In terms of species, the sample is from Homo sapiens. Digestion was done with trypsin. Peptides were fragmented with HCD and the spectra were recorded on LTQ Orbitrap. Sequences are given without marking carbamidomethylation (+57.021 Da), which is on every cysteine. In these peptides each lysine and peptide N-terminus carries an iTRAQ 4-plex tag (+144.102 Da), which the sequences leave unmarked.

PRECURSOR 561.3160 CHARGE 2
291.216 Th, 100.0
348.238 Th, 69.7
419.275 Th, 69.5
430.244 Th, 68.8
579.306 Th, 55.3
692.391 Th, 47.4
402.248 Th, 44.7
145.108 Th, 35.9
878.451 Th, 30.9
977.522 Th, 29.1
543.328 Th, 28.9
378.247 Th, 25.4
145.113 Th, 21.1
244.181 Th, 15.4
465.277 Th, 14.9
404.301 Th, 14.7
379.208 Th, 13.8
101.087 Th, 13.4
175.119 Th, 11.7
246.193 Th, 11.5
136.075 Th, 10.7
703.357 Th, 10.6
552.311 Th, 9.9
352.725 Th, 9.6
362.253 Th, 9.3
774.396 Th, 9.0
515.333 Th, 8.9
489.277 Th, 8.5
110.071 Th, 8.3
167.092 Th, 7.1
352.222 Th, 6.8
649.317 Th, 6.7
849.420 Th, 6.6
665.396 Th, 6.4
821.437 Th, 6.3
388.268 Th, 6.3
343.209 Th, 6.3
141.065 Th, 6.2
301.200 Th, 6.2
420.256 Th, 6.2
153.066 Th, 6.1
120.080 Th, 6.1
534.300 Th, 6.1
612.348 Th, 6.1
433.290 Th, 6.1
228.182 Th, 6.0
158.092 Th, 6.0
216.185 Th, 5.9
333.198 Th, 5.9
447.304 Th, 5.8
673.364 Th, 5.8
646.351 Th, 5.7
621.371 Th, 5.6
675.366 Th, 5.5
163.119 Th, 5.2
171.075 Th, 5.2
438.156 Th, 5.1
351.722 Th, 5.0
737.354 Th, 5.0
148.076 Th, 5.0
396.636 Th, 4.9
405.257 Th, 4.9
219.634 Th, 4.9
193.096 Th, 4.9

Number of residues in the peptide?
Residues: 8.

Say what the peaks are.
m/z 291.22: y(1) +K
m/z 348.24: y(2) +G
m/z 419.28: y(3) +A
m/z 579.31: y(4) +C
m/z 692.39: y(5) +L
m/z 821.44: y(6) +E
m/z 878.45: y(7) +G
m/z 244.18: b(1) +V
m/z 301.20: b(2) +G
m/z 430.24: b(3) +E
m/z 543.33: b(4) +L
m/z 703.36: b(5) +C
m/z 774.40: b(6) +A
m/z 675.37: y(5)-NH3
m/z 216.19: a(1)
m/z 402.25: a(3)
m/z 515.33: a(4)
m/z 552.31: parent-H2O²⁺

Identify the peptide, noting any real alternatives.
VGELCAGK [secure]

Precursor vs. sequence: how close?
A theoretical m/z of 561.3150 puts the error at +1.8 ppm.

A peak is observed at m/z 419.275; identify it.
m/z 419.275 is labelled y(3), which refers to the last 3 residues (AGK), charge 1+.